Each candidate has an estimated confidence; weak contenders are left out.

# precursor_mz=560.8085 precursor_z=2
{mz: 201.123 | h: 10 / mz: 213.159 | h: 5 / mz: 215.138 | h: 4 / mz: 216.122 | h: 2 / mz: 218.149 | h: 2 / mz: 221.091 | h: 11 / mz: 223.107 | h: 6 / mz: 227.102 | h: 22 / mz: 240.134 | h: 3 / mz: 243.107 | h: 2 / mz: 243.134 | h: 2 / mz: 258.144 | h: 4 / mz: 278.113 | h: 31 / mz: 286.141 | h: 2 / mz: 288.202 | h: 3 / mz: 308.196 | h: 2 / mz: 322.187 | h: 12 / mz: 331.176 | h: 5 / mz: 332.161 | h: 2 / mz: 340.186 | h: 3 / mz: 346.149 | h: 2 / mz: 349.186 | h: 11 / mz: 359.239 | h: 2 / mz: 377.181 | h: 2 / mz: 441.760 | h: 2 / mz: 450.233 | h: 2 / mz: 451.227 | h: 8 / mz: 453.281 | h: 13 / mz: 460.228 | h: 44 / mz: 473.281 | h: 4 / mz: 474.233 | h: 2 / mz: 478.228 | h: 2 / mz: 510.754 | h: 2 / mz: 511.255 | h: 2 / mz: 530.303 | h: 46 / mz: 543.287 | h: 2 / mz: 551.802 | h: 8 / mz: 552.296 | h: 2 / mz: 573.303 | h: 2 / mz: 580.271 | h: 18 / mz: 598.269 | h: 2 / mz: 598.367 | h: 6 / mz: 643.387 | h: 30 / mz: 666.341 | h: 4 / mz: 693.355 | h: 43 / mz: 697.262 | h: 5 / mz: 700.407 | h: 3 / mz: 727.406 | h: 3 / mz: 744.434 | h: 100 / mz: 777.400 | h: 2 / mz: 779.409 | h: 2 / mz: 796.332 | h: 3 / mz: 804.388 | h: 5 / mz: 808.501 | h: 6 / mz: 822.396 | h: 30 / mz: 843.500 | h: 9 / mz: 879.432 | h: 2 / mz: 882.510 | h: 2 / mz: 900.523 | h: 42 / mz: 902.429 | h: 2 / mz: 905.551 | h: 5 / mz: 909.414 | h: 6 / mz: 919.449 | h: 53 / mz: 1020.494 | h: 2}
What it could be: {"GYGVTLGNALR": "very high"}
Formula: C49H81N15O15 | Calculated monoisotopic mass: 1119.6037 Da | Error: -1.1 ppm | Bond coverage: 8 of 10 | Precursor neutral mass: 1119.602 Da | Order not fixed by the main ion series: G1-Y2, L10-R11
Explained peaks: [(288.202, "y2"), (359.239, "y3"), (473.281, "y4"), (530.303, "y5"), (643.387, "y6"), (744.434, "y7"), (843.500, "y8"), (900.523, "y9"), (221.091, "b2"), (278.113, "b3"), (377.181, "b4"), (478.228, "b5"), (727.406, "y7-NH3"), (882.510, "y9-H2O"), (441.760, "y9-H2O²⁺"), (573.303, "b6-H2O"), (349.186, "a4"), (450.233, "a5"), (551.802, "precursor-H2O²⁺"), (552.296, "precursor-NH3²⁺"), (201.123, "internal VT"), (215.138, "internal TL"), (240.134, "internal GVT-H2O"), (243.107, "internal GNA"), (258.144, "internal GVT")]

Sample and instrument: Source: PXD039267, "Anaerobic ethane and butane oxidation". Cell pellets washed in PBS, lysed in 5% SDS with DTT, alkylated with iodoacetamide, S-Trap digestion; nanoLC-MS/MS on Q Exactive HF-X; searched against closed MAGs in Proteome Discoverer. Digested with trypsin. MS2 fragmentation method: HCD.